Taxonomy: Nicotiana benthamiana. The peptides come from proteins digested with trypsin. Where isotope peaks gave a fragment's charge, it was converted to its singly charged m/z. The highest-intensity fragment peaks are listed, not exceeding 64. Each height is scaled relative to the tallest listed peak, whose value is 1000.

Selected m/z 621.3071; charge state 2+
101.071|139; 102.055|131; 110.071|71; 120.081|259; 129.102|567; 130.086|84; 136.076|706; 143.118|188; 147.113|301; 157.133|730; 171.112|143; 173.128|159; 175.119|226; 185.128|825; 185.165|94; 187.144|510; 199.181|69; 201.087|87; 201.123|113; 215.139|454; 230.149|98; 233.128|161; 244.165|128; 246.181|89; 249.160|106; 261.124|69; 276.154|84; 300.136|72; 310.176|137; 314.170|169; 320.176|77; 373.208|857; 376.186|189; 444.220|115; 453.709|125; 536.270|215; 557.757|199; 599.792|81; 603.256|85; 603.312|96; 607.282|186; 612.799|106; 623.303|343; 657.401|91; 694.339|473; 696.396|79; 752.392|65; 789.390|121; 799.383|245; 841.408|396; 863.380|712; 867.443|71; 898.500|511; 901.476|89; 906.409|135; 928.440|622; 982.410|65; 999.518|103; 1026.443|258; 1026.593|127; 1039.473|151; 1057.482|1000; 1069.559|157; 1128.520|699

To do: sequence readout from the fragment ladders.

Neutral mass 1240.600 Da (precursor m/z 621.3071, 2+).

Here is the y series, read from the C-terminus and starting from water plus a proton (19.018):
y1 147.113: +128.095 = K
y2 276.154: +129.041 = E
y3 373.208: +97.054 = P
y4 536.270: +163.062 = Y
y5 623.303: +87.033 = S
y6 694.339: +71.036 = A
y7 841.408: +147.069 = F
y8 928.440: +87.032 = S
y9 1057.482: +129.042 = E
y10 1128.520: +71.038 = A
Final y -> MH+: 113.09 = L/I

Here is the b series, read from the N-terminus and starting from a proton (1.007):
b2 185.128: +184.121 = a gap consistent with A + L/I
b3 314.170: +129.042 = E

It matches IAESFASYPEK, which is 1240.598 Da by calculation. The mass differences alone cannot distinguish L from I.

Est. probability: 0.99
Explained peaks:
- y1+ +K, 147.113
- y2+ +E, 276.154
- y3+ +P, 373.208
- y4+ +Y, 536.270
- y5+ +S, 623.303
- y6+ +A, 694.339
- y7+ +F, 841.408
- y8+ +S, 928.440
- y9+ +E, 1057.482
- y10+ +A, 1128.520
- b2+ +IA, 185.128
- b3+ +E, 314.170
- y1-H2O+, 129.102
- y1-NH3+, 130.086
- y9-H2O+, 1039.473
- a2+, 157.133
- int. AE, 201.087
- int. YP-CO, 233.128
- int. YP, 261.124
- immonium E, 102.055
- immonium F, 120.081
- immonium Y, 136.076